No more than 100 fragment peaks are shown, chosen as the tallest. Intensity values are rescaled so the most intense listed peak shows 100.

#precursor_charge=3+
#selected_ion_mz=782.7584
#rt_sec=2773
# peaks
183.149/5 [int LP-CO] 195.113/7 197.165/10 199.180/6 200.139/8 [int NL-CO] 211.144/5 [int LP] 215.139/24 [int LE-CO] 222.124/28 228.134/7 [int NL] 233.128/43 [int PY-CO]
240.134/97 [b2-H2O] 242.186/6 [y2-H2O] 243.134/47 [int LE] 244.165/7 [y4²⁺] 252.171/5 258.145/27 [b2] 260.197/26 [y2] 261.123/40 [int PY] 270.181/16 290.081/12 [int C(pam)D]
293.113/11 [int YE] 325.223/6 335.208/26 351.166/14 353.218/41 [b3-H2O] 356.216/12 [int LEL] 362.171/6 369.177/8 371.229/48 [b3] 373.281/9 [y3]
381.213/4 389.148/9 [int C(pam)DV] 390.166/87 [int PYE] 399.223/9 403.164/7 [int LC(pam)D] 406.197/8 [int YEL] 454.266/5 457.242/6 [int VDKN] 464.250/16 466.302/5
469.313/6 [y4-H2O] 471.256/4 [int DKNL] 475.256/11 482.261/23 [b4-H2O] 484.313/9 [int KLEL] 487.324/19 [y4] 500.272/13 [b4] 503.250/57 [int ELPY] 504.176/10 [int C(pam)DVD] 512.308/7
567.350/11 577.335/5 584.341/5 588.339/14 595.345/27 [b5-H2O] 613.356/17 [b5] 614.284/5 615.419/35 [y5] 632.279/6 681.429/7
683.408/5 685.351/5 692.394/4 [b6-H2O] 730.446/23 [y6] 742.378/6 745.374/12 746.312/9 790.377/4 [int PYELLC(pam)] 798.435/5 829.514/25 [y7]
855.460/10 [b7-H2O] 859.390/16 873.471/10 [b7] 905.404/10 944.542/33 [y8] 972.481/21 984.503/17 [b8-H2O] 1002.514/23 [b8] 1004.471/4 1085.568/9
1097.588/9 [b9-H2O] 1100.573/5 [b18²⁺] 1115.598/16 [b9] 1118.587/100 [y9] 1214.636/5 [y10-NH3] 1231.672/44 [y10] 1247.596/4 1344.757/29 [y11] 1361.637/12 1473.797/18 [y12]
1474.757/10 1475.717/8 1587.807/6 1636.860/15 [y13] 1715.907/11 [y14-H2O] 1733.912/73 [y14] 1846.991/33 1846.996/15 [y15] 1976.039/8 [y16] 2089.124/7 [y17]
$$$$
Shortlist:
1) EKLELPYELLC(pam)DVDKNLLK: fairly high, 90%
Formula: C106H176N24O33S
Calculated mass: 2345.2552 Da
Intensity explained: 76%
Bond coverage: 17 of 18
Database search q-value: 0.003
Source protein: Peroxiredoxin (PF3D7_1027300, Q8IJD0)
Protein positions: 93-111
Neutral mass: 2345.253 Da
Stretches of unproven order: E1-K2

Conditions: The sample is from Plasmodium falciparum 3D7. The study asks whether Plasmodium falciparum has a Mediator complex. It identifies interaction partners of the conserved Mediator subunit PfMed31 by co-immunoprecipitation of HA-tagged PfMed31 from parasites, followed by mass spectrometry. Only one pull-down run is deposited. Experimental condition: strain: 3D7; genotype: PfMed31 HA-tagged; treatment: bait: PfMed31-HA. Digestion protease: trypsin. Acquired on Q Exactive.